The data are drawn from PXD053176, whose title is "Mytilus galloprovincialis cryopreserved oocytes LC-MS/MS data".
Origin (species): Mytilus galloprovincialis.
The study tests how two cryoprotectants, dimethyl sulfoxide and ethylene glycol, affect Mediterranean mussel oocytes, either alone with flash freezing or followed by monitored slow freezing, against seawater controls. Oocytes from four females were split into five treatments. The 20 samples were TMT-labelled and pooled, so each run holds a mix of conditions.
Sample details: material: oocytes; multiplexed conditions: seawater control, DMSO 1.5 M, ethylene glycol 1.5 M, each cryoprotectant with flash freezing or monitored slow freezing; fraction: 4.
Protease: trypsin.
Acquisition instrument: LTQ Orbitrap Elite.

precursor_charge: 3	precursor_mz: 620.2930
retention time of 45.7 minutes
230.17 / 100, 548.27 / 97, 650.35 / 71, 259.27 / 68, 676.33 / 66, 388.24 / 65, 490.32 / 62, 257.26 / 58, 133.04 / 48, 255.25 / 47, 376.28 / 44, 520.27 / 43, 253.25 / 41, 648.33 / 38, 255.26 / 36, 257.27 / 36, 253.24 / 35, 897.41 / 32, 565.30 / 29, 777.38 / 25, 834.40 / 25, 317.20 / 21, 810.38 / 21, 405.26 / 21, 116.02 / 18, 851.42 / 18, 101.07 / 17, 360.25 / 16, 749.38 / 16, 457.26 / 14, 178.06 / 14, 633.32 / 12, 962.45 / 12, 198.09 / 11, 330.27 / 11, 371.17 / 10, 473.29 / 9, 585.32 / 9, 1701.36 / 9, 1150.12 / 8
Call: [+229.1629]-SAC[+57.0215]QTGQSC[+57.0215]C[+57.0215]NK[+229.1629] (confidence 0.99)
Modified residues: a TMT 6/10/11-plex tag on the N-terminus, carbamidomethylation on C3, carbamidomethylation on C9, carbamidomethylation on C10 and a TMT 6/10/11-plex tag on K12; Precursor mass error: +1.8 ppm; Cleavages seen: 11 of 11; Neutral mass: 1857.857 Da
Assigned peaks:
- intact tag, 230.17
- b3, 548.27
- y3, 650.35
- b4, 676.33
- b2, 388.24
- y2, 490.32
- imm C(cam), 133.04
- y1, 376.28
- a3, 520.27
- a4, 648.33
- y5, 897.41
- b5, 777.38
- b6, 834.40
- b1, 317.20
- y4, 810.38
- imm Q, 101.07
- a2, 360.25
- a5, 749.38
- y3-NH3, 633.32
- b7, 962.45
- y2-NH3, 473.29